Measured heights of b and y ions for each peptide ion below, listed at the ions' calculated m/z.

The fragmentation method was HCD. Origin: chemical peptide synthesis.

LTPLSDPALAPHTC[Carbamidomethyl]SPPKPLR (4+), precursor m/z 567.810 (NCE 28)
ion 175.119: 3 = y1, ion 193.132: 1 = y3^2+
ion 215.139: 53 = b2, ion 288.203: 1 = y2
ion 312.192: 1 = b3, ion 354.232: 4 = y6^2+
ion 385.256: 8 = y3, ion 397.748: 1 = y7^2+
ion 398.213: 3 = y10^3+, ion 430.564: 39 = y11^3+
ion 454.243: 8 = y12^3+, ion 477.763: 1 = y8^2+
ion 491.938: 3 = y13^3+, ion 513.351: 1 = y4
ion 515.617: 2 = y14^3+, ion 528.287: 7 = y9^2+
ion 547.968: 100 = y15^3+, ion 586.310: 11 = y16^3+
ion 596.816: 8 = y10^2+, ion 615.321: 29 = y17^3+
ion 627.335: 1 = b6, ion 645.343: 47 = y11^2+
ion 653.016: 9 = y18^3+, ion 680.861: 17 = y12^2+
ion 685.367: 87 = y19^3+, ion 707.456: 3 = y6
ion 719.049: 1 = y20^3+, ion 737.403: 10 = y13^2+
ion 772.922: 5 = y14^2+, ion 794.488: 1 = y7
ion 821.448: 36 = y15^2+, ion 878.962: 6 = y16^2+
ion 922.478: 22 = y17^2+, ion 954.519: 1 = y8
ion 979.020: 4 = y18^2+, ion 1055.567: 2 = y9
ion 1289.678: 2 = y11

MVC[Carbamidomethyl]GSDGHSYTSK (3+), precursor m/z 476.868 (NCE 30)
ion 147.113: 32 = y1, ion 231.116: 20 = b2
ion 234.145: 11 = y2, ion 335.193: 12 = y3
ion 390.188: 8 = y7^2+, ion 491.217: 8 = y9^2+
ion 498.256: 7 = y4, ion 519.728: 27 = y10^2+
ion 585.288: 20 = y5, ion 599.743: 100 = y11^2+
ion 649.278: 18 = y12^2+, ion 779.368: 13 = y7
ion 894.395: 9 = y8, ion 981.427: 8 = y9
ion 1038.449: 14 = y10

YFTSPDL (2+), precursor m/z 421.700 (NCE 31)
ion 132.102: 100 = y1, ion 247.129: 31 = y2
ion 311.139: 61 = b2, ion 344.182: 14 = y3
ion 412.187: 7 = b3, ion 431.214: 5 = y4
ion 532.261: 4 = y5, ion 596.271: 5 = b5
ion 711.298: 10 = b6

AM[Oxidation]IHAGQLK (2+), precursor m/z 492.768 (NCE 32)
ion 147.113: 80 = y1, ion 219.080: 80 = b2
ion 260.197: 38 = y2, ion 327.190: 63 = y6^2+
ion 332.164: 11 = b3, ion 363.174: 5 = b7^2+
ion 383.732: 31 = y7^2+, ion 388.255: 5 = y3
ion 445.277: 42 = y4, ion 457.250: 27 = y8^2+
ion 469.223: 22 = b4, ion 516.314: 74 = y5
ion 540.260: 17 = b5, ion 597.281: 9 = b6
ion 653.373: 100 = y6, ion 725.340: 65 = b7
ion 766.457: 72 = y7, ion 838.424: 26 = b8

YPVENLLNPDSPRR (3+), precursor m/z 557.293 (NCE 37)
ion 175.119: 45 = y1, ion 214.640: 2 = y3^2+
ion 258.156: 60 = y4^2+, ion 261.123: 29 = b2
ion 360.192: 2 = b3, ion 364.196: 30 = y6^2+
ion 421.217: 22 = y7^2+, ion 428.273: 10 = y3
ion 477.759: 27 = y8^2+, ion 489.234: 3 = b4
ion 515.305: 74 = y4, ion 534.301: 21 = y9^2+
ion 591.323: 47 = y10^2+, ion 603.277: 2 = b5
ion 630.332: 3 = y5, ion 655.844: 100 = y11^2+
ion 705.378: 67 = y12^2+, ion 727.385: 33 = y6
ion 753.905: 22 = y13^2+, ion 841.427: 17 = y7
ion 954.512: 9 = y8

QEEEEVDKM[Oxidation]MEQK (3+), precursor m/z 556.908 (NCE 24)
ion 147.113: 16 = y1, ion 258.108: 90 = b2
ion 275.171: 9 = y2, ion 405.696: 15 = y6^2+
ion 463.210: 52 = y7^2+, ion 512.744: 71 = y8^2+
ion 577.265: 100 = y9^2+, ion 641.786: 71 = y10^2+
ion 706.308: 98 = y11^2+, ion 810.385: 17 = y6

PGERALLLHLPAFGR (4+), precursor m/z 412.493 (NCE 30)
ion 155.081: 1 = b2, ion 175.119: 6 = y1
ion 220.616: 1 = b4^2+, ion 232.140: 3 = y2
ion 274.153: 46 = y5^2+, ion 312.677: 4 = b6^2+
ion 329.863: 7 = b9^3+, ion 330.695: 1 = y6^2+
ion 369.219: 13 = b7^2+, ion 379.209: 21 = y3
ion 425.761: 8 = b8^2+, ion 440.225: 2 = b4
ion 450.246: 34 = y4, ion 494.290: 18 = b9^2+
ion 517.304: 1 = y14^3+, ion 547.299: 100 = y5
ion 550.832: 2 = b10^2+, ion 624.346: 5 = b6
ion 660.383: 5 = y6, ion 737.430: 29 = b7
ion 797.442: 1 = y7, ion 850.515: 71 = b8
ion 987.573: 1 = b9

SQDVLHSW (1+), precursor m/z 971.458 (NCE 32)
ion 205.097: 4 = y1, ion 216.098: 20 = b2
ion 292.129: 15 = y2, ion 331.125: 73 = b3
ion 429.188: 100 = y3, ion 430.193: 67 = b4
ion 542.272: 25 = y4, ion 543.277: 29 = b5
ion 641.341: 12 = y5, ion 680.336: 64 = b6
ion 756.367: 9 = y6, ion 767.368: 41 = b7

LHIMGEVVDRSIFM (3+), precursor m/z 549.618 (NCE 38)
ion 150.058: 52 = y1, ion 251.150: 100 = b2
ion 297.127: 19 = y2, ion 327.176: 1 = y5^2+
ion 364.234: 44 = b3, ion 495.275: 4 = b4
ion 552.296: 5 = b5, ion 575.805: 6 = b10^2+
ion 619.322: 15 = b11^2+, ion 653.344: 10 = y5
ion 675.864: 2 = b12^2+, ion 681.339: 18 = b6
ion 768.371: 22 = y6, ion 780.407: 5 = b7
ion 867.439: 19 = y7, ion 966.508: 3 = y8
ion 1237.636: 2 = b11

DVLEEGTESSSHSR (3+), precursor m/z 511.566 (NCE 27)
ion 175.119: 1 = y1, ion 215.103: 39 = b2
ion 262.151: 4 = y2, ion 328.187: 7 = b3
ion 330.657: 1 = y6^2+, ion 395.178: 1 = y7^2+
ion 399.210: 2 = y3, ion 445.702: 3 = y8^2+
ion 457.229: 2 = b4, ion 474.212: 20 = y9^2+
ion 486.242: 6 = y4, ion 538.734: 44 = y10^2+
ion 573.274: 7 = y5, ion 603.255: 44 = y11^2+
ion 643.293: 1 = b6, ion 659.797: 100 = y12^2+
ion 660.306: 75 = y6, ion 709.331: 1 = y13^2+
ion 789.349: 9 = y7, ion 890.396: 3 = y8
ion 947.418: 9 = y9, ion 1076.460: 7 = y10
ion 1205.503: 1 = y11

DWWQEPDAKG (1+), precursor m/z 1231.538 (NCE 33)
ion 204.134: 13 = y2, ion 275.171: 27 = y3
ion 302.114: 37 = b2, ion 390.198: 5 = y4
ion 487.251: 100 = y5, ion 488.193: 21 = b3
ion 744.352: 7 = y7, ion 745.294: 12 = b5
ion 930.432: 9 = y8, ion 1028.411: 2 = b8
ion 1116.511: 5 = y9